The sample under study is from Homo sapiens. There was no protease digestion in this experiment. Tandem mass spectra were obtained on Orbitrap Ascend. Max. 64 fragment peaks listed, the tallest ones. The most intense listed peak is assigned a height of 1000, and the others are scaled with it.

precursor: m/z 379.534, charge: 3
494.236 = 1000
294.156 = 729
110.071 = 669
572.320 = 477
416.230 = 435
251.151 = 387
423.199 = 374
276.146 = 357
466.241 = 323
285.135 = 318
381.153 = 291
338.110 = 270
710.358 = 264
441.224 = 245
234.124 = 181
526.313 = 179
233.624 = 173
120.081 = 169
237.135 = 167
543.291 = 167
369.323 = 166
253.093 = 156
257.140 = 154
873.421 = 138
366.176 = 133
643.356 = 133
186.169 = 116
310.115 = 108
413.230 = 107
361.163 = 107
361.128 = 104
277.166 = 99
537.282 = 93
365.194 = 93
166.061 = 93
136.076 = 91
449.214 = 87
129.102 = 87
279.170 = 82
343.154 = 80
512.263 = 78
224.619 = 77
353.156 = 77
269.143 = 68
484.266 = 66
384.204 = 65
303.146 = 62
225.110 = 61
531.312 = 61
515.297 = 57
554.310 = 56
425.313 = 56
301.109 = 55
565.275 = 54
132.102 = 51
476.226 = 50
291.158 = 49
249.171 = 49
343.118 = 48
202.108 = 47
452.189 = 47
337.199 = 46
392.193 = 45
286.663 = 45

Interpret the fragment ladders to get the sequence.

Neutral precursor mass: 1135.580 Da, from m/z 379.534 at charge 3+.

y-ion series, C-terminus onward, starting at 19.018 (water plus a proton):
y1 132.102: +113.084 = L/I
y2 279.170: +147.068 = F
y3 416.230: +137.060 = H
y4 515.297: +99.067 = V
y5 572.320: +57.023 = G
y6 643.356: +71.036 = A
From the last y ion to the intact peptide (MH+): 493.23 = a gap of unknown composition

Series: b; read from: N-terminus; start: a proton (1.007):
b2 251.151: +250.144 = a gap that may be H + L/I (this step gives no order)
b3 366.176: +115.025 = D
b4 423.199: +57.023 = G
b5 494.236: +71.037 = A
b6 565.275: +71.039 = A

The steps fix (250.144 Da)DGAAGVHFL, where a mass stands for residues that they leave open. I and L are not distinguished.

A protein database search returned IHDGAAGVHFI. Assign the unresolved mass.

IH accounts for the 250.144 gap (calc. 250.143).
The whole peptide comes to 1135.577 Da, against 1135.580 measured.

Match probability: 99%
Fragment matches:
ion	m/z
immonium H	110.071
immonium F	120.081
y(1)	132.102
b(2)	251.151
y(2)	279.170
y(5)^2	286.663
internal-GVH	294.156
internal-HDG	310.115
internal-AGVH	365.194
b(3)	366.176
internal-HDGA	381.153
internal-VHF	384.204
y(3)	416.230
b(4)	423.199
internal-GVHF	441.224
a(5)	466.241
b(5)-H2O	476.226
b(5)	494.236
y(4)	515.297
a(6)	537.282
b(6)	565.275
y(5)	572.320
y(6)	643.356